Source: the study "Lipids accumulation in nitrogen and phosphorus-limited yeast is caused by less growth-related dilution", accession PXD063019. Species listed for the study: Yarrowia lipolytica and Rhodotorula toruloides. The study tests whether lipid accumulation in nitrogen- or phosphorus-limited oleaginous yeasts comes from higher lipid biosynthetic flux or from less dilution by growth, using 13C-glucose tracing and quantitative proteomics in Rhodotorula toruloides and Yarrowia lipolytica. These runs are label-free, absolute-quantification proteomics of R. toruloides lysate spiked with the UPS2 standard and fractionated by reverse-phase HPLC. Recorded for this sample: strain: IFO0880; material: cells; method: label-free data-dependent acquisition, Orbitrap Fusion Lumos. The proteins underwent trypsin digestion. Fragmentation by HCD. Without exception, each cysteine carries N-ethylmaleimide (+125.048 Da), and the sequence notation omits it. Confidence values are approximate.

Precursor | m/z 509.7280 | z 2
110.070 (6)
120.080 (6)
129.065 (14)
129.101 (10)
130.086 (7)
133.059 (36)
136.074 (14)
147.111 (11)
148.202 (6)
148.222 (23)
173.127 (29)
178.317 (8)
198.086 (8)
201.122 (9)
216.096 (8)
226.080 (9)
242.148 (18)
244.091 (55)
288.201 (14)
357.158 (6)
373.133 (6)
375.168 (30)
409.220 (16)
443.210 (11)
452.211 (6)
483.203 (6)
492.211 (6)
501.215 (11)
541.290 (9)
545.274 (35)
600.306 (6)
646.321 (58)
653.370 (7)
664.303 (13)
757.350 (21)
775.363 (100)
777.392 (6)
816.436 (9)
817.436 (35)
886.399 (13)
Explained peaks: 147.111 = y1, 375.168 = y2, 545.274 = y4, 646.321 = y5, 775.363 = y6, 452.211 = y7^2, 244.091 = b2, 373.133 = b3, 129.101 = y1-H2O, 130.086 = y1-NH3, 357.158 = y2-H2O, 757.350 = y6-H2O, 886.399 = y7-NH3, 443.210 = y7-H2O^2, 226.080 = b2-H2O, 216.096 = a2, 501.215 = precursor-NH3^2
Interpretation: DQETGLCK
Est. probability: 99%
PTMs: only the fixed ones; Formula: C41H67N11O17S; Monoisotopic mass: 1017.4437 Da; Precursor mass error: -2.2 ppm; Bonds covered: 6 of 7; Protein: Eukaryotic translation initiation factor 3 subunit G (TIF35, A0A061ADG0); Location: 241-248; Species: Rhodotorula toruloides